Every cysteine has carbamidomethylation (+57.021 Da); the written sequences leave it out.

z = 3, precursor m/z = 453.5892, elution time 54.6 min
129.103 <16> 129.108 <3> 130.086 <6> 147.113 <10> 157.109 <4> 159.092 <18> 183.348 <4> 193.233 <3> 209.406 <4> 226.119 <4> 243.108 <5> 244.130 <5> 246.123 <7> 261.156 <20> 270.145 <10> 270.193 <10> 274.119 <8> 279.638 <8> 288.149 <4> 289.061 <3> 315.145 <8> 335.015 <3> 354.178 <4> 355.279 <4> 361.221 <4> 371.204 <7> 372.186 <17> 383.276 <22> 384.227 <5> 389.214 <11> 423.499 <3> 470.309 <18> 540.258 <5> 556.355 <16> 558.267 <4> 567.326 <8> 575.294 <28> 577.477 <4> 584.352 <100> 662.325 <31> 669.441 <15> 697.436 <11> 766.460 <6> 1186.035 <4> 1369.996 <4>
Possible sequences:
* RIISNLSWQNK	0.99
PTMs: none | Chemical formula: C60H99N19O17 | Precursor error: -0.6 ppm | Share of listed intensity explained: 87%
Fragment annotation: 129.10: y1-H2O, 130.09: y1-NH3, 147.11: y1, 159.09: W immonium, 243.11: internal-QN, 244.13: y2-NH3, 246.12: internal-SW-CO, 261.16: y2, 270.19: b2, 274.12: internal-SW, 279.64: y4-NH3 2+, 288.15: y4 2+, 315.15: internal-WQ, 355.28: a3, 371.20: y3-H2O, 372.19: y3-NH3, 383.28: b3, 384.23: b7-NH3 2+, 389.21: y3, 470.31: b4, 556.36: a5, 558.27: y4-NH3, 567.33: b5-NH3, 575.29: y4, 584.35: b5, 662.33: y5, 669.44: a6, 697.44: b6, 766.46: b7-H2O

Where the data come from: The biological material was derived from Trichoplusia ni. Experimental condition: strain: High Five cells; material: purified recombinant human UBR4/KCMF1/CALM1 complex with copurified insect proteins; extract: HisTrap affinity and size-exclusion purification. Proteins were digested with trypsin. The instrument in this experiment was Orbitrap Exploris 480; ions were fragmented by HCD.